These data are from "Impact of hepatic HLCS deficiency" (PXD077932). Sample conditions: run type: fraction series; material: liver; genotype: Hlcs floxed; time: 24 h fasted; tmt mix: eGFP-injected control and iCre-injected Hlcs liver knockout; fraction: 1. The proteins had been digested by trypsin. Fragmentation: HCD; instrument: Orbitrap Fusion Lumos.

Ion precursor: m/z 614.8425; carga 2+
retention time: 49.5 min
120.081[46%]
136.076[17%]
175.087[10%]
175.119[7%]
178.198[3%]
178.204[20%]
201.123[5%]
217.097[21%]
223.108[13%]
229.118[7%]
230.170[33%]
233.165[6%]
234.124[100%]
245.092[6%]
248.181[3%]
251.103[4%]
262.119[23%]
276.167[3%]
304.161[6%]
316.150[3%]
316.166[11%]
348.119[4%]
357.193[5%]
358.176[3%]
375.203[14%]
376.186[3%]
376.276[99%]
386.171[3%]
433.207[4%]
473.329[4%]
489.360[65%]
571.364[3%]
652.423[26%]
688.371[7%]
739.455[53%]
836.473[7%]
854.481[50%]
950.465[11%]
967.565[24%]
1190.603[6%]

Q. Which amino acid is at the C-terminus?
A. Lysine, i.e. K.

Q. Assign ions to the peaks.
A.
376.276,y_1 +K(tmt)
489.360,y_2 +I
652.423,y_3 +Y
739.455,y_4 +S
854.481,y_5 +D
967.565,y_6 +L
262.119,b_2 +NF
375.203,b_3 +L
836.473,y_5-H2O
245.092,b_2-NH3
357.193,b_3-H2O
358.176,b_3-NH3
234.124,a_2
201.123,internal-LD-CO
223.108,internal-SY-CO
229.118,internal-LD
251.103,internal-SY
316.150,internal-LDS
376.186,internal-FLD
120.081,immonium F
136.076,immonium Y
230.170,tag ion

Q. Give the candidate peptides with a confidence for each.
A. NFLDSYIK(tmt) [confident]

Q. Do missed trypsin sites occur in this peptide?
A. No site was missed.

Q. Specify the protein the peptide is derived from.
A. Retinol dehydrogenase 7 (Rdh7, O88451), residues 240 to 247.